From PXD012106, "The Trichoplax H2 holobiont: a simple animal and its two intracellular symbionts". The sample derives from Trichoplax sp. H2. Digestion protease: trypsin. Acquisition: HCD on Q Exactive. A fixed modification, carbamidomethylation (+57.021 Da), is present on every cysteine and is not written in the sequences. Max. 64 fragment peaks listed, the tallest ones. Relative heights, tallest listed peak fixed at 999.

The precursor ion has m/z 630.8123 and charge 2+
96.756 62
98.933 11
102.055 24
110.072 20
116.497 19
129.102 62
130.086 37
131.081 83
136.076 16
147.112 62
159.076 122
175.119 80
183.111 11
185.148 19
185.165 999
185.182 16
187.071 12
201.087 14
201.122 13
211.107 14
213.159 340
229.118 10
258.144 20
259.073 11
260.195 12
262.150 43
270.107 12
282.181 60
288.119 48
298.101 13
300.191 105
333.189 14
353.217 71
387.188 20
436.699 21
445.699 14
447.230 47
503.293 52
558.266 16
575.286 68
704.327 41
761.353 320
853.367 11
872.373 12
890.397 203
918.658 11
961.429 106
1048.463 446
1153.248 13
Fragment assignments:
102.055,imm E
131.081,int. SA-CO
159.076,int. SA
175.119,y1
183.111,int. IS-H2O
185.165,a2
187.071,int. EG
201.087,int. AE
201.122,int. IS
213.159,b2
262.150,y2
270.107,int. SAE-H2O
282.181,b3-H2O
288.119,int. SAE
300.191,b3
333.189,y3
353.217,b4-H2O
436.699,y8-H2O^2
445.699,y8^2
447.230,y4
558.266,y5-NH3
575.286,y5
704.327,y6
761.353,y7
872.373,y8-H2O
890.397,y8
961.429,y9
1048.463,y10
Candidate: VISAEGEQNASR - 0.99
Molecular formula: C50H85N17O21
Calculated mass: 1259.6106 Da
Error: -0.4 ppm
Cleavages seen: 10 of 11
Neutral mass: 1259.610 Da
Stretches of unproven order: V1-I2